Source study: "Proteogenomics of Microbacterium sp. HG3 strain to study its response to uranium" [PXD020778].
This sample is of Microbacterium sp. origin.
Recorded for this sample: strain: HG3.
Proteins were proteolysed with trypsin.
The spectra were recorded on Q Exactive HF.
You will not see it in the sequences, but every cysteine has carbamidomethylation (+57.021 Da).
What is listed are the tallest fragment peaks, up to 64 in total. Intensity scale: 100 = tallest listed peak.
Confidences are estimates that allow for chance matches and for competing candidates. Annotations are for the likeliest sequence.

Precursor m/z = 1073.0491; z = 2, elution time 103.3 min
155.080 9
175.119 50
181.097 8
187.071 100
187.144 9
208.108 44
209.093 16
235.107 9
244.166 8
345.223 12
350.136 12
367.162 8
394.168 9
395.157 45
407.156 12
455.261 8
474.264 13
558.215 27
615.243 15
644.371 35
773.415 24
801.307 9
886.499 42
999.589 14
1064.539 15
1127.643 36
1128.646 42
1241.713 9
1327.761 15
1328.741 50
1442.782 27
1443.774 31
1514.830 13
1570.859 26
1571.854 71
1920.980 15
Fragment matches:
- 175.119: y1
- 345.223: y3
- 474.264: y4
- 644.371: y6
- 773.415: y7
- 886.499: y8
- 999.589: y9
- 1127.643: y10
- 1327.761: y12
- 1442.782: y13
- 1570.859: y15
- 208.108: b2-H2O
- 209.093: b2-NH3
- 394.168: b4-H2O
- 395.157: b4-NH3
- 558.215: b5-NH3
- 615.243: b6-NH3
- 801.307: b8-NH3
- 1064.539: parent-NH3^2
- 155.080: PG internal
- 187.071: GE internal
- 350.136: GEY internal
- 407.156: GEYG internal
- 1128.646: y10 isotope
- 1443.774: y13 isotope
Match: QPGEYGADSIQILEGLEAVR
Confidence: confident
PTMs: none
Molecular formula: C93H149N25O33
Mass error: +4.0 ppm
Matched intensity: 77%
Backbone bonds with an ion: 11 of 19
Order not shown by the fragments: Q1-Y5, G6-A7, S9-I10, G15-L16, A18-V19